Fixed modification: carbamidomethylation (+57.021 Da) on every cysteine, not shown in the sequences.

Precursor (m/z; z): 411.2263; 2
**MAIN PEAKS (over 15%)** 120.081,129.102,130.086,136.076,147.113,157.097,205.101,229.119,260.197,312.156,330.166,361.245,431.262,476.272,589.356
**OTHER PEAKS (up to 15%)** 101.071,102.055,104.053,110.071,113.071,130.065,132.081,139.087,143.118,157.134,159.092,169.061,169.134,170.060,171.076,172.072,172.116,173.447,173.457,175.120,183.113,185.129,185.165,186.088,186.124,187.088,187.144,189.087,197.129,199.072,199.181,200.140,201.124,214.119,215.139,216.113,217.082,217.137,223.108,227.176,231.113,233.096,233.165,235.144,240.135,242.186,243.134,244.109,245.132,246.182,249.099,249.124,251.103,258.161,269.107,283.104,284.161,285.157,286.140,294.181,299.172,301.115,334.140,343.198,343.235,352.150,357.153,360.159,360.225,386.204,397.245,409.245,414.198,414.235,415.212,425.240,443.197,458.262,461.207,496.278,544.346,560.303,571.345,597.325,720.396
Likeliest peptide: TMIDTIK, 99%
Chemical formula: C35H64N8O12S
Calculated mass: 820.4364 Da
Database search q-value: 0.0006
Taxon: Fusobacterium nucleatum
Observed mass: 820.438 Da
What each peak is:
104.053: imm. M
129.102: y1-H2O
130.086: y1-NH3
147.113: y1
205.101: a2
233.096: b2
242.186: y2-H2O
260.197: y2
312.156: internal-IDT-H2O
330.166: internal-IDT
343.235: y3-H2O
360.159: internal-MID
361.245: y3
443.197: b4-H2O
458.262: y4-H2O
461.207: b4
476.272: y4
571.345: y5-H2O
589.356: y5
720.396: y6

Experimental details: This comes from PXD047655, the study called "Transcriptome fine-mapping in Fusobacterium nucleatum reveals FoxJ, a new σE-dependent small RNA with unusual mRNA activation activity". The sample was sourced from Fusobacterium nucleatum subsp. nucleatum ATCC 23726. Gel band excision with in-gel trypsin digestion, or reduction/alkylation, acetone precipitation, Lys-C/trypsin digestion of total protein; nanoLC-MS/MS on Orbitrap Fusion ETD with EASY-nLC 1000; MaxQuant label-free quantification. The sample: strain: ATCC 23726; material: cells; genome: NZ_CP028109.1. Digestion: trypsin. For these measurements the instrument was Orbitrap Fusion and fragmentation was done by HCD.